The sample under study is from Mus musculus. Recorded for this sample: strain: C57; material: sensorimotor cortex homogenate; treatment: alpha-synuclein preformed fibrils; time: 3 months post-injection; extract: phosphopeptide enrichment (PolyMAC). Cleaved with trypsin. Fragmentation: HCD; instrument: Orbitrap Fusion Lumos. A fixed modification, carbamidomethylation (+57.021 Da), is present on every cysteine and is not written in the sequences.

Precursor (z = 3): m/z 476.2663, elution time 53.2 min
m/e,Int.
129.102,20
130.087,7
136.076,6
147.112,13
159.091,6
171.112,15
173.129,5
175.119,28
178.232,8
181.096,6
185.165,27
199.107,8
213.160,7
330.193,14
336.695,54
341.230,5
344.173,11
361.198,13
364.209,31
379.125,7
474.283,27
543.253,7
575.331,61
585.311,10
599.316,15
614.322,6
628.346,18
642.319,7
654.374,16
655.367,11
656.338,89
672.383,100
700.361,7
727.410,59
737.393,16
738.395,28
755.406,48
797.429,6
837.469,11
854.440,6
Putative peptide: IAREEGVPTLWR (near certain, 99%)
Formula: C64H103N19O18
Monoisotopic mass: 1425.7728 Da
Precursor error: +3.0 ppm
Share of listed intensity explained: 71%
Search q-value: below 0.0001
Protein match: Mitochondrial 2-oxoglutarate/malate carrier protein (Slc25a11, Q9CR62)
Protein's organism: Mus musculus
Observed mass: 1425.777 Da
Identified fragments: 175.119 [y1], 361.198 [y2], 474.283 [y3], 575.331 [y4], 672.383 [y5], 336.695 [y5^2], 341.230 [b3], 599.316 [b5], 656.338 [b6], 755.406 [b7], 344.173 [y2-17], 654.374 [y5-18], 737.393 [b7-18], 628.346 [a6], 727.410 [a7], 171.112 [internal-PT-28], 181.096 [internal-PT-18], 199.107 [internal-PT], 159.091 [immonium W]